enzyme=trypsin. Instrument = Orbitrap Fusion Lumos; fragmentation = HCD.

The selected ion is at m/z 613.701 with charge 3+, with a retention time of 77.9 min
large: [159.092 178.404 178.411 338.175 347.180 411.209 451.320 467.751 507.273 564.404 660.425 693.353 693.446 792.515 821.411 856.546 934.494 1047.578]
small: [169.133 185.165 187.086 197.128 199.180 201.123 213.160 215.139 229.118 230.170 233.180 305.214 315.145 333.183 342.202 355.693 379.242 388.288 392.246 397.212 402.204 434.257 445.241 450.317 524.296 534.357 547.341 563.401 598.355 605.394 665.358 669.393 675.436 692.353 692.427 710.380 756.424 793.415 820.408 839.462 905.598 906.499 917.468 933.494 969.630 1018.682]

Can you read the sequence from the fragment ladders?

The neutral mass of the precursor (m/z 613.701, 3+) is 1838.081 Da.

The y ladder begins at 19.018 (water plus a proton) and is read from the C-terminus:
y1 451.320: +432.302 = K(+304.21)
y2 564.404: +113.084 = L/I
y3 693.446: +129.042 = E
y4 792.515: +99.069 = V
y5 905.598: +113.083 = L/I
y6 1018.682: +113.084 = L/I
From the last y ion up to MH+: 820.41 = a gap that this step does not resolve

In the b series, reading runs from the N-terminus and begins at a proton (1.007):
b1 392.246: +391.239 = S with the terminal +304.21
b2 507.273: +115.027 = D
b3 693.353: +186.080 = W
b4 821.411: +128.058 = Q
b5 934.494: +113.083 = L/I
b6 1047.578: +113.084 = L/I

Calculated mass 1838.080 Da; matched peptide (+304.21)-SDWQLIVELK(+304.21). Note that the steps do not separate L from I.

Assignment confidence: 99%
Peak assignments: y1 451.32, y2 564.40, y3 693.45, y4 792.52, y5 905.60, y6 1018.68, b1 392.25, b2 507.27, b3 693.35, b4 821.41, b5 934.49, b6 1047.58, y3-18 675.44, b5-17 917.47, a3 665.36, a4 793.42, a5 906.50, IV-28 internal 185.17, VE-28 internal 201.12, IV internal 213.16, VE internal 229.12, WQ internal 315.15, IVE internal 342.20, imm(W) 159.09, cleaved tag 305.21
Another precursor seems to contribute: (+304.21)-ELLPVLISAM(+15.99)K(+304.21) [z=3] - b2 547.34, y2 598.36, b3 660.43, y3 669.39, y4 756.42, b5 856.55, b6 969.63